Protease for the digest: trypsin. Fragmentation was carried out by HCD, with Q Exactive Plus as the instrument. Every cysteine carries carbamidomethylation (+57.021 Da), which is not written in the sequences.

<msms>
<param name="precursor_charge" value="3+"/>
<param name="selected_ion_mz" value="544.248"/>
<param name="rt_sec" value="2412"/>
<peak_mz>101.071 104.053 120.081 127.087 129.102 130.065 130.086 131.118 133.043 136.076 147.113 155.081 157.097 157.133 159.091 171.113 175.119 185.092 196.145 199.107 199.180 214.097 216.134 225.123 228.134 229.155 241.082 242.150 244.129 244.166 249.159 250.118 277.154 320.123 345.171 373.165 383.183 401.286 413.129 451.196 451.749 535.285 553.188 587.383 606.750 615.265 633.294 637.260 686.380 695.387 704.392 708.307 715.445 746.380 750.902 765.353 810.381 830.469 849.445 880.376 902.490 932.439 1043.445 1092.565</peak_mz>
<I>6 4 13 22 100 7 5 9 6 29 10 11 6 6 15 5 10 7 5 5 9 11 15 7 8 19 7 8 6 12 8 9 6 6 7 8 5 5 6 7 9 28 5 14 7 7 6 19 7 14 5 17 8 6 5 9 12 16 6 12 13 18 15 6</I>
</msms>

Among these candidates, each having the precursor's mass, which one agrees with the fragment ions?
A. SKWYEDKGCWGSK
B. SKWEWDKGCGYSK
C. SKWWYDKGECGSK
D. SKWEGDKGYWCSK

The peptide is SKWWYDKGECGSK (C). b and y ion matches: 4 for A, 5 for B, 10 for C and 5 for D.

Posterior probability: 99%
Fragment assignments:
129.102	y1-18
136.076	Imm-Y
637.260	y6
708.307	y11^2
159.091	Imm-W
1043.445	y9
216.134	b2
880.376	y8
147.113	y1
765.353	y7
451.196	y4
606.750	y10-17^2
615.265	y10^2
133.043	Imm-C(cam)
383.183	y7^2
130.086	y1-17
199.107	b2-17